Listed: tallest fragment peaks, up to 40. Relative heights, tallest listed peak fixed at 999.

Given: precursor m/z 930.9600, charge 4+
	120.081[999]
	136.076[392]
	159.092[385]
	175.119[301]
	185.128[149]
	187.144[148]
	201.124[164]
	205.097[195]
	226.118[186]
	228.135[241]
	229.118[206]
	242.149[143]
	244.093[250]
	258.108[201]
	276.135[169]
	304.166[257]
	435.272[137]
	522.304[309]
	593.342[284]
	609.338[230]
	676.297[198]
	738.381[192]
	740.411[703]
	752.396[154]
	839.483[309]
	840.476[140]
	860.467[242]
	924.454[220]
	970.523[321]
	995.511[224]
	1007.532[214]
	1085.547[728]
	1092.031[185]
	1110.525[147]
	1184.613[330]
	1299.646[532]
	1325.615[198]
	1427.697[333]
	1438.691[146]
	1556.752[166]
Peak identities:
175.12  y1
522.30  y4
609.34  y5
738.38  y6
924.45  y7
995.51  y8
1110.53  y9
1325.62  y11
1438.69  y12
1092.03  y19^2
860.47  b9
1007.53  b10
1556.75  b29^2
201.12  int LS
229.12  int DI
244.09  int QD
120.08  imm F
136.08  imm Y
159.09  imm W
Ranking: {"GHPLGDIVAFLTSTEPQ(deam)YGQGILSQDAWESLFSR": 0.45, "GHPLGDIVAFLTSTEPQYGQ(deam)GILSQDAWESLFSR": 0.40, "GHPLGDIVAFLTSTEPQYGQGILSQDAWESLFSR isolated at M+1": 0.05}
Protein: Fatty acid synthase (FASN, P49327)
Observed mass: 3719.811 Da

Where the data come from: Sampled organism(s): Homo sapiens. The sample: material: cells. For digestion, trypsin was used. MS/MS fragmentation: HCD.